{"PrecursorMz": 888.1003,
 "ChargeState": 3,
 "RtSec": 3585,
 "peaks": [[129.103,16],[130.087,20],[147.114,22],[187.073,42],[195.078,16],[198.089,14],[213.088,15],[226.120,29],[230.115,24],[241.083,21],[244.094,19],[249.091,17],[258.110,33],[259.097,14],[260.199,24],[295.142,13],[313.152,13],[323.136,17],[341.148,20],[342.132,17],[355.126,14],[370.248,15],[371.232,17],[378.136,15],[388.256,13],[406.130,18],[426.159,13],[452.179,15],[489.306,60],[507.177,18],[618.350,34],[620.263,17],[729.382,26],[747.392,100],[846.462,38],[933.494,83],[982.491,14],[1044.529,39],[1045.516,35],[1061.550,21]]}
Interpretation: GEGEAPQSLLTM[Oxidation]EEIQSVEETQIK
Match probability: 99%
Elemental formula: C111H184N28O45S; Mass error: +3.7 ppm; Bonds covered: 12 of 23; Source protein: Beta-adrenergic receptor kinase 1 (GRK2, P25098); Position in protein: 592-615; Organism: Homo sapiens; Neutral mass: 2661.279 Da; Residues the ladder does not order: G1-E2, E4-L10, T11-I15
Interpreted peaks: [(129.103, "y1-18"), (130.087, "y1-17"), (147.114, "y1"), (187.073, "b2"), (226.120, "PQ internal"), (230.115, "TQ internal"), (244.094, "b3"), (249.091, "TM[Oxidation] internal"), (258.110, "GEA internal"), (260.199, "y2"), (295.142, "PQS-18 internal"), (313.152, "PQS internal"), (355.126, "b4-18"), (370.248, "y3-18"), (371.232, "y3-17"), (378.136, "TM[Oxidation]E internal"), (388.256, "y3"), (406.130, "M[Oxidation]EE internal"), (489.306, "y4"), (507.177, "TM[Oxidation]EE internal"), (618.350, "y5"), (729.382, "y6-18"), (747.392, "y6"), (846.462, "y7"), (933.494, "y8"), (982.491, "b10"), (1044.529, "y9-17"), (1061.550, "y9")]

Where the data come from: Sample origin: Homo sapiens. enzyme=trypsin. For these spectra the fragmentation method was HCD.